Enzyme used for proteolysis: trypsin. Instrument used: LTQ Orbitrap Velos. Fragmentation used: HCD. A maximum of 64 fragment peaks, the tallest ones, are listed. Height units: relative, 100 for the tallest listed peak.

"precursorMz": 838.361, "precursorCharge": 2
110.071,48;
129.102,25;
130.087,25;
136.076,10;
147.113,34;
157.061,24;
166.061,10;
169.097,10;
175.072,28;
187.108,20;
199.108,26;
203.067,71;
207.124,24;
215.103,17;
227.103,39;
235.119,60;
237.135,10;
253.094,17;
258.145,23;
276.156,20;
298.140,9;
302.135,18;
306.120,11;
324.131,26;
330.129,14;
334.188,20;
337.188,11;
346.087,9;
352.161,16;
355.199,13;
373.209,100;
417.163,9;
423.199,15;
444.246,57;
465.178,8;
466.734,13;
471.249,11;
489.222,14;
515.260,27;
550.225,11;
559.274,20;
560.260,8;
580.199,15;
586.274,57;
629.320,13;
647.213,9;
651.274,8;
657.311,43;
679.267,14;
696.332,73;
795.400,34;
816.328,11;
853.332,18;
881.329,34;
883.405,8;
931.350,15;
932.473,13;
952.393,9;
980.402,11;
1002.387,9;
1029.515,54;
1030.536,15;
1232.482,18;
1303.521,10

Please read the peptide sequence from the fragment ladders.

The 2+ precursor ion, m/z 838.361, has neutral mass 1674.707 Da.

Stepping through the y ions from the C-terminus, beginning from water plus a proton (19.018):
y1 147.113: +128.095 = K
y2 276.156: +129.043 = E
y3 373.209: +97.053 = P
y4 444.246: +71.037 = A
y5 559.274: +115.028 = D
y6 696.332: +137.058 = H
y7 795.400: +99.068 = V
y9 1029.515: +234.115 = a gap that may be A + Y, or F + S, or H + P (this step gives no order)
MH+ exceeds the last y ion by 646.20, corresponding to an open gap

b ladder, read from the N-terminal end, beginning with a proton (1.007):
b2 203.067: +202.060 = a gap that may be A + M, or C + V, or D + S (this step gives no order)
b3 302.135: +99.068 = V
b4 417.163: +115.028 = D
b6 647.213: +230.050 = maybe D + D
b8 881.329: +234.116 = a gap that may be A + Y, or F + S, or H + P (this step gives no order)
b9 980.402: +99.073 = V
b11 1232.482: +252.080 = a gap that may be D + H (this step gives no order)
b12 1303.521: +71.039 = A
Difference between MH+ less water and the last b ion: 354.18 = an open gap

Putting the steps together: [202.060]VD[230.050][234.116]VHDAPEK. This is not a full sequence.

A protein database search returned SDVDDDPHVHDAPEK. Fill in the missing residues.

202.060 Da is SD, whose residues add up to 202.059.
230.050 Da is DD, whose residues add up to 230.054.
234.116 Da is PH, whose residues add up to 234.112.
The peptide's calculated mass is 1674.712 Da.

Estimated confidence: 0.99
Fragment matches: Imm-H (110.071), y1-H2O (129.102), y1-NH3 (130.087), y1 (147.113), AP internal (169.097), a2 (175.072), DV-CO internal (187.108), PE-CO internal (199.108), b2 (203.067), PH-CO internal (207.124), DV internal (215.103), PE internal (227.103), PH internal (235.119), HV internal (237.135), HD internal (253.094), y2-H2O (258.145), y2 (276.156), APE internal (298.140), b3 (302.135), HDA internal (324.131), DVD internal (330.129), PHV internal (334.188), DDD internal (346.087), VHD internal (352.161), y3-H2O (355.199), y3 (373.209), b4 (417.163), VHDA internal (423.199), y4 (444.246), y8²⁺ (466.734), PHVH internal (471.249), HVHD internal (489.222), y9²⁺ (515.260), b10-H2O²⁺ (550.225), y5 (559.274), PHVHD internal (586.274), b6 (647.213), PHVHDA internal (657.311), y6 (696.332), y7 (795.400), a8 (853.332), b8 (881.329), b9 (980.402), y9 (1029.515), b11 (1232.482), b12 (1303.521)